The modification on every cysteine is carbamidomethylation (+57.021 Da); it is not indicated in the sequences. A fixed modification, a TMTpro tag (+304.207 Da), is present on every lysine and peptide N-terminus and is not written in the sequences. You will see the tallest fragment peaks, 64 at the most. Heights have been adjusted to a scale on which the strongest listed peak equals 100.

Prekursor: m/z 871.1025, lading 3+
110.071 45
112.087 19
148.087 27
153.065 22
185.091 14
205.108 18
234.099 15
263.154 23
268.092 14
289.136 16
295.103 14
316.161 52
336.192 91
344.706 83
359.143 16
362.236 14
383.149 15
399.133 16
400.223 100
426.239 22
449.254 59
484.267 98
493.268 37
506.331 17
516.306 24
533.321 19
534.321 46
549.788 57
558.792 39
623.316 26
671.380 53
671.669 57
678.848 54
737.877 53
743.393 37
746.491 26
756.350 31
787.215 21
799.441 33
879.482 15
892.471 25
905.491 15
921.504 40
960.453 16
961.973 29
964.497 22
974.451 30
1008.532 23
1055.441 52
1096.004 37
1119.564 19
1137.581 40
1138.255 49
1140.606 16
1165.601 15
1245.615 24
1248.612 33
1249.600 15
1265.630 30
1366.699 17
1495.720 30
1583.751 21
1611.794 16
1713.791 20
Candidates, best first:
* AGTHQVSMETQESSSTLTVASR - 99%
Modified residues: only the fixed ones | Explained intensity: 54% | Backbone bonds with an ion: 11 of 21 | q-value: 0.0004
Explained peaks: immonium H (110.07) | immonium R-NH3 (112.09) | y3-NH3 (316.16) | b4²⁺ (336.19) | b5²⁺ (400.22) | b7-H2O²⁺ (484.27) | b7²⁺ (493.27) | a3 (506.33) | b3-H2O (516.31) | b3 (534.32) | b8-H2O²⁺ (549.79) | b8²⁺ (558.79) | b9²⁺ (623.32) | b4 (671.38) | b11²⁺ (737.88) | b5 (799.44) | y9 (921.50) | y18-H2O²⁺ (961.97) | b16-H2O²⁺ (974.45) | y10 (1008.53) | y11-H2O (1119.56) | y11 (1137.58) | b9 (1245.62) | y12-NH3 (1248.61) | y12 (1265.63) | y13 (1366.70) | y14 (1495.72) | y16 (1713.79)

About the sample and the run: Sampled organism(s): Homo sapiens. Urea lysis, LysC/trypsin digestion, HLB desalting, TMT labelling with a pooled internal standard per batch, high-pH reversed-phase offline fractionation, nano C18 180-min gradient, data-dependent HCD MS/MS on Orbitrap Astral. For digestion, trypsin was used. Spectra were recorded on Orbitrap Astral using HCD fragmentation.